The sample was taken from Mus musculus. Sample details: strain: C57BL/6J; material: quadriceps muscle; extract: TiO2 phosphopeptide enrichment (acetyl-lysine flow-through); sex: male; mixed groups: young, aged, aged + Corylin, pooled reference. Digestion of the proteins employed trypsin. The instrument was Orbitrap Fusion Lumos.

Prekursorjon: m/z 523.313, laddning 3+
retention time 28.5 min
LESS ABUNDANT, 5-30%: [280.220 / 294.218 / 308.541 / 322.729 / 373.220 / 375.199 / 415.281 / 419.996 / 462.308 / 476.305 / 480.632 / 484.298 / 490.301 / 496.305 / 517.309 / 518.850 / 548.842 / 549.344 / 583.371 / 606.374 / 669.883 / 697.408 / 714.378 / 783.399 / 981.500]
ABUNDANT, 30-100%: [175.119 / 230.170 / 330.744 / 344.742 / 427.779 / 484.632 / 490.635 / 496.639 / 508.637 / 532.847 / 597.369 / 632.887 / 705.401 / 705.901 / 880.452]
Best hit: (tmt)-K(tmt)TPS(-h2o)PIEAER (confidence 90%)
Modified residues: a TMT 6/10/11-plex tag on the N-terminus, a TMT 6/10/11-plex tag on K1 and dehydration on S4
Matched intensity: 43%
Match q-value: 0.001
Species: Mus musculus
Measured neutral mass: 1566.917 Da
Peak assignments:
* 597.369 = b7(2+)
* 175.119 = y1
* 880.452 = y8
* 344.742 = b2(2+)
* 632.887 = b8(2+)
* 427.779 = b4(2+)
* 230.170 = cleaved tag
* 532.847 = b6(2+)
* 697.408 = b9(2+)
* 714.378 = y6
* 375.199 = y3
* 783.399 = y7
* 476.305 = b5(2+)
* 294.218 = b1(2+)
* 981.500 = y9
* 517.309 = parent-18(3+)